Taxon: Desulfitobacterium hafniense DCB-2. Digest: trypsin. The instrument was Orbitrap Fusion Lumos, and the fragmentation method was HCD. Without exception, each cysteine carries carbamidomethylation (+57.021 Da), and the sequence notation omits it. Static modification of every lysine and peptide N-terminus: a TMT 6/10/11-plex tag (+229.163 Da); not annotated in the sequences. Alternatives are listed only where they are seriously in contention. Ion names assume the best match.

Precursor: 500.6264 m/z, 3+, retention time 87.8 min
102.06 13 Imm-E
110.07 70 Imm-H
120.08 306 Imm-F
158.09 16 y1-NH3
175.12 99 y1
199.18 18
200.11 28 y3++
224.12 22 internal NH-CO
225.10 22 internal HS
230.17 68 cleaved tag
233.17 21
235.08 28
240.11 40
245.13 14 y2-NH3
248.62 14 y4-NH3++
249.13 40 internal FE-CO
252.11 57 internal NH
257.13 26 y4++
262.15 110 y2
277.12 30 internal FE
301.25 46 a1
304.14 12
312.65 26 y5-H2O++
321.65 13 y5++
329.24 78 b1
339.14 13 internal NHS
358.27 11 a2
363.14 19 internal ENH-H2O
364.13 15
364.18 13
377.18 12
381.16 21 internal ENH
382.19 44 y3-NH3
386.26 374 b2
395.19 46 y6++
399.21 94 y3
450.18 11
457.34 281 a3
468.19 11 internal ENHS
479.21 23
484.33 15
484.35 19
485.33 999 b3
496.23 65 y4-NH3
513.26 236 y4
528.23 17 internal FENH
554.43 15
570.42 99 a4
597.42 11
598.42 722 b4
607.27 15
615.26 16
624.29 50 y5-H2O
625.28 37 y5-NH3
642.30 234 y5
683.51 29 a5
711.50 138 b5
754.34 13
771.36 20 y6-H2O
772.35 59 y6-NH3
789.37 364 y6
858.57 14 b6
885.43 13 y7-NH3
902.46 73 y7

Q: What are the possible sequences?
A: VGVLIFENHSR
Match probability: 0.99

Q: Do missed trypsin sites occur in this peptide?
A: No.